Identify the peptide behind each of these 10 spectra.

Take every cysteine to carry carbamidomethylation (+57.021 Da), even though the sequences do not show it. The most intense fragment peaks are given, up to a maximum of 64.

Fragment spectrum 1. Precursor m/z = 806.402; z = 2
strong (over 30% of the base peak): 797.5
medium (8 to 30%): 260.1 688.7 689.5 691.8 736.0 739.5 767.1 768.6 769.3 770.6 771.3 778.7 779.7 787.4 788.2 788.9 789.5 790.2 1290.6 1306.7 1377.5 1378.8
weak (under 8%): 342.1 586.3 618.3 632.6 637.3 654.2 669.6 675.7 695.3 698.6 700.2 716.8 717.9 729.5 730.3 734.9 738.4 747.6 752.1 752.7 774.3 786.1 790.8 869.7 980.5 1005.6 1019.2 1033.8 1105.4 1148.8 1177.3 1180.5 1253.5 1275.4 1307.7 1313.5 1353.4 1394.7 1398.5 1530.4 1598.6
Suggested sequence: HPAETTNATNESVLK (0.99)
Mods: none | Backbone bonds with an ion: 6 of 14 | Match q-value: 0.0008
Labelled peaks: y2 (260.1) | y3-NH3 (342.1) | b6 (637.3) | y7 (790.2) | precursor-H2O 2+ (797.5) | b12 (1253.5) | y12 (1306.7) | y12 isotope (1307.7) | y13 (1377.5)

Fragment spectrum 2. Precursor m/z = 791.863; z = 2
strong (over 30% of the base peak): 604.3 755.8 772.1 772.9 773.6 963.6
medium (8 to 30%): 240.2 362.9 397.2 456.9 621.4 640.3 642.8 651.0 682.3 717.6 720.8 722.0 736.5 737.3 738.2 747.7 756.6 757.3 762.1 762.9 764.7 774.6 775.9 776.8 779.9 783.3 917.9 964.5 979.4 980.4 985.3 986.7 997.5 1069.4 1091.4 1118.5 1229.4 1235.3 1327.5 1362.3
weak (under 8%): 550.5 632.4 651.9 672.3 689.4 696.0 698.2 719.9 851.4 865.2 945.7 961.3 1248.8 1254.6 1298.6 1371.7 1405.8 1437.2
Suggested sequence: STDTSKDEDQITSR (0.90)
Mods: none | Backbone bonds with an ion: 4 of 13 | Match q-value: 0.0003
Labelled peaks: y5 (604.3) | y11 2+ (640.3) | b9-H2O (961.3) | y8 (963.6) | y8 isotope (964.5) | b9 (979.4) | b9 isotope (980.4) | y9 (1091.4)

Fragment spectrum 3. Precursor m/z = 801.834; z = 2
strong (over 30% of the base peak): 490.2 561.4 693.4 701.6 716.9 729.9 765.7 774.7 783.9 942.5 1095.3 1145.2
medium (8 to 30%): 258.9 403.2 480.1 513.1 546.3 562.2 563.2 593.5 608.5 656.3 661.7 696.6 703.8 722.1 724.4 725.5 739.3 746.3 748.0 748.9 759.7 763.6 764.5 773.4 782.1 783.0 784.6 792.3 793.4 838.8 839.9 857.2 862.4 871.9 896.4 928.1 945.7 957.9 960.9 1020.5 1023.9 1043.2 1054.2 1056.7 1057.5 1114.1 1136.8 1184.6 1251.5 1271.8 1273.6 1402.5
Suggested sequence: AEEESDSMYASIDR (0.99)
Mods: none | Backbone bonds with an ion: 8 of 13 | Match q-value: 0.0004
Labelled peaks: y3 (403.2) | y4 (490.2) | b5 (546.3) | y5 (561.4) | y5 isotope (562.2) | y12 2+ (701.6) | y6 (724.4) | y8 (942.5) | y9 (1057.5) | y11 (1273.6) | y12 (1402.5)

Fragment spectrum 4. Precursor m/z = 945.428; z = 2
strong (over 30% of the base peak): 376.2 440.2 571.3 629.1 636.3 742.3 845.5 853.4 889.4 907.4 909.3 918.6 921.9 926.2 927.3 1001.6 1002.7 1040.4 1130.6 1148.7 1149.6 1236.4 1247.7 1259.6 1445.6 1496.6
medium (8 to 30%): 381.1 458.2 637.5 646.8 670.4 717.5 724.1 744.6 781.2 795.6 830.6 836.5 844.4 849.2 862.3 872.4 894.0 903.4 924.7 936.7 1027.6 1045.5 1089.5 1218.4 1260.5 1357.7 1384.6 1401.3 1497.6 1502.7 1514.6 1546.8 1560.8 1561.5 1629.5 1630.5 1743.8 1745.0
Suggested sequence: ETVDGEEFM[+15.9949]SLFIDNK (0.99)
Mods: oxidation on M9 | Backbone bonds with an ion: 9 of 15 | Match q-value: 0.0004
Labelled peaks: y3 (376.2) | y5 (636.3) | b7-H2O (742.3) | y13 2+ (781.2) | y14 2+ (830.6) | y7 (836.5) | b8 (907.4) | precursor-H2O 2+ (936.7) | y9 (1130.6) | b11-H2O (1236.4) | y10 (1259.6) | y10 isotope (1260.5) | y12 (1445.6) | b13-H2O (1496.6) | b13-H2O isotope (1497.6) | b13 (1514.6) | y13 (1560.8) | b15 or y15-NH3 (1743.8)

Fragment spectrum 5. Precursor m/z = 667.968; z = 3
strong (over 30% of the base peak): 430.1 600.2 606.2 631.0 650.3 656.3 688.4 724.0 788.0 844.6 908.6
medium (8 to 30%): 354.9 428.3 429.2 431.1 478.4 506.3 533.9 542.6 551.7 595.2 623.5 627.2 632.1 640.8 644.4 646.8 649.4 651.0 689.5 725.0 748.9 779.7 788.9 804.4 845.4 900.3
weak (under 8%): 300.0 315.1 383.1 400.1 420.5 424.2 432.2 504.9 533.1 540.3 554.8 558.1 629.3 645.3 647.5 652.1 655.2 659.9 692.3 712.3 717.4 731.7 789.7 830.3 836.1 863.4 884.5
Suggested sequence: GEQLQADAAYDGNEHVER (0.99)
Mods: none | Backbone bonds with an ion: 10 of 17 | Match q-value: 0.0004
Labelled peaks: b3 (315.1) | b4 (428.3) | y8 2+ (478.4) | y4 (540.3) | y10 2+ (595.2) | y16 3+ (606.2) | b6 (627.2) | y11 2+ (631.0) | y12 2+ (688.4) | y13 2+ (724.0) | y14 2+ (788.0) | y15 2+ (844.6) | b9 (884.5) | y16 2+ (908.6)

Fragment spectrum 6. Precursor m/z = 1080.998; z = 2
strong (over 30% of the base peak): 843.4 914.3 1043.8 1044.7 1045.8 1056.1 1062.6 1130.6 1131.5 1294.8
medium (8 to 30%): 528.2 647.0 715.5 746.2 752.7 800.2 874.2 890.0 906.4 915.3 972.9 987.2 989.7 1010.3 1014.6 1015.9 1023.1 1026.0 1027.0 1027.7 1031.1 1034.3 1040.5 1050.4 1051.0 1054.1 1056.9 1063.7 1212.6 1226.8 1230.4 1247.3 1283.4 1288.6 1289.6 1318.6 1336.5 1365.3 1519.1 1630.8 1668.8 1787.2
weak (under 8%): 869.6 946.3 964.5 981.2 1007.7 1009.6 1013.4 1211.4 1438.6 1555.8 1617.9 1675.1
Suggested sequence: SNEVDEQASASEAPIVADSNK (0.90)
Mods: none | Backbone bonds with an ion: 6 of 20 | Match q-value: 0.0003
Labelled peaks: b5-NH3 (528.2) | y7 (746.2) | y8 (843.4) | y9 (914.3) | y9 isotope (915.3) | b10-H2O (1013.4) | y10 (1043.8) | y11 (1130.6) | y11 isotope (1131.5) | b12-NH3 (1230.4) | b12 (1247.3) | y13 (1288.6) | b13 (1318.6)

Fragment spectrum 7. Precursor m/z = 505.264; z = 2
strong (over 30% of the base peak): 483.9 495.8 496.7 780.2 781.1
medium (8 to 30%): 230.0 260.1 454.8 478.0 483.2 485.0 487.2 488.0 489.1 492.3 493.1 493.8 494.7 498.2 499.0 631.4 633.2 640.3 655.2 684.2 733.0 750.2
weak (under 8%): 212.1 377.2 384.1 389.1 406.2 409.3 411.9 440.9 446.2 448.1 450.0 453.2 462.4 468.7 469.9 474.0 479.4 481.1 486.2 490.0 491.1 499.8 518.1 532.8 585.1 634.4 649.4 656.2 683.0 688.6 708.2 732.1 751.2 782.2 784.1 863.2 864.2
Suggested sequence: TKFDEEIK (0.99)
Mods: none | Backbone bonds with an ion: 6 of 7 | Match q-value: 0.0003
Labelled peaks: b2-H2O (212.1) | b2 (230.0) | y2 (260.1) | b3 (377.2) | y3 (389.1) | y7 2+ (454.8) | precursor-H2O 2+ (495.8) | y4 (518.1) | y5 (633.2) | y5 isotope (634.4) | b6 (750.2) | b6 isotope (751.2) | y6 (780.2) | y6 isotope (781.1)

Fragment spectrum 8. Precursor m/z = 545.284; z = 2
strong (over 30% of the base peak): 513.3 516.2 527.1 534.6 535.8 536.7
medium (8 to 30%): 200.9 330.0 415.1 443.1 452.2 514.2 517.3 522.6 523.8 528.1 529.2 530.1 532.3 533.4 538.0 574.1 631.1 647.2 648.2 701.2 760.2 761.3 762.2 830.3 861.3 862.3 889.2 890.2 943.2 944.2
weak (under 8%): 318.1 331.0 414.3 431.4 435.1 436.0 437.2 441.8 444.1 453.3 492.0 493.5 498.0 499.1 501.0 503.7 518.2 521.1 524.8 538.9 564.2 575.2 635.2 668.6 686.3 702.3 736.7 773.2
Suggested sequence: AEEIMGQAIK (0.99)
Mods: none | Backbone bonds with an ion: 7 of 9 | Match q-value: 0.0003
Labelled peaks: b2 (200.9) | b3 (330.0) | a4 (415.1) | b4 (443.1) | b4 isotope (444.1) | y5-NH3 (499.1) | y5 (516.2) | y5 isotope (517.3) | precursor-H2O 2+ (535.8) | b5 (574.1) | b5 isotope (575.2) | b6 (631.1) | y6 (647.2) | y6 isotope (648.2) | y7 (760.2) | y7 isotope (761.3) | b8 (830.3) | y8 (889.2) | y8 isotope (890.2) | b9 (943.2) | b9 isotope (944.2)

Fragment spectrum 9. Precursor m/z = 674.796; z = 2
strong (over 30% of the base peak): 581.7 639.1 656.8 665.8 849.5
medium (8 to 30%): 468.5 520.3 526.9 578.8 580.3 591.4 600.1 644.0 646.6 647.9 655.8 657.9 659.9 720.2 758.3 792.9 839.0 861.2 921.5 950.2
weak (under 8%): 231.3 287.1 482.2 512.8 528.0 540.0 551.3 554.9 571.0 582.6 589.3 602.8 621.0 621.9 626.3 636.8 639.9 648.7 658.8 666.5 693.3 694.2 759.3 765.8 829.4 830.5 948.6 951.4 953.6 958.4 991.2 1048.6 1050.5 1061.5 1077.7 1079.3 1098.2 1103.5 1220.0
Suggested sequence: APTETEEASEER (0.99)
Mods: none | Backbone bonds with an ion: 7 of 11 | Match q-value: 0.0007
Labelled peaks: y2-NH3 (287.1) | b5-H2O (482.2) | y4 (520.3) | y10-H2O 2+ (581.7) | y5 (591.4) | y11 2+ (639.1) | precursor-H2O 2+ (665.8) | y6 (720.2) | b7 (758.3) | b7 isotope (759.3) | b8 (829.4) | y7 (849.5) | y8 (950.2) | y9-H2O (1061.5) | y9 (1079.3)

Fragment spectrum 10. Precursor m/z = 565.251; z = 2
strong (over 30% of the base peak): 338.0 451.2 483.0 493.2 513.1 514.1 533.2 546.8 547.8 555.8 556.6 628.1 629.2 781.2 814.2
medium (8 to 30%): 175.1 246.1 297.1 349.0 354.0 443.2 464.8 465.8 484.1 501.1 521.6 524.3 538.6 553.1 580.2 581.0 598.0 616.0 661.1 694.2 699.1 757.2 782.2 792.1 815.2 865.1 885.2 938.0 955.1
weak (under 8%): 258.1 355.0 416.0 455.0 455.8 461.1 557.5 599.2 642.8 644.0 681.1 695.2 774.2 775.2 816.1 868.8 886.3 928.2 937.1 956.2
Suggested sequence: SGGM[+15.9949]SNELYR (0.99)
Mods: oxidation on M4 | Backbone bonds with an ion: 9 of 9 | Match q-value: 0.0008
Labelled peaks: y1 (175.1) | y2 (338.0) | b4 (349.0) | y3 (451.2) | y7 2+ (464.8) | y8 2+ (493.2) | y9 2+ (521.6) | precursor-H2O 2+ (555.8) | y4 (580.2) | b7-H2O (661.1) | y5 (694.2) | y5 isotope (695.2) | b8-H2O (774.2) | y6 (781.2) | y6 isotope (782.2) | b8 (792.1) | y7 (928.2) | b9-H2O (937.1) | b9 (955.1) | b9 isotope (956.2)

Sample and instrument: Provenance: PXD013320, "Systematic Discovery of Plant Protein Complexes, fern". The material is from Ceratopteris richardii. Native protein complexes of fern (Ceratopteris richardii) frond extract were separated by size exclusion chromatography to profile co-fractionating proteins. Runs are consecutive fractions of a single separation, with no treatment comparison. Enzyme used for proteolysis: trypsin. Spectra from Orbitrap Fusion. Low-resolution MS/MS; allow 0.5 m/z on fragment masses.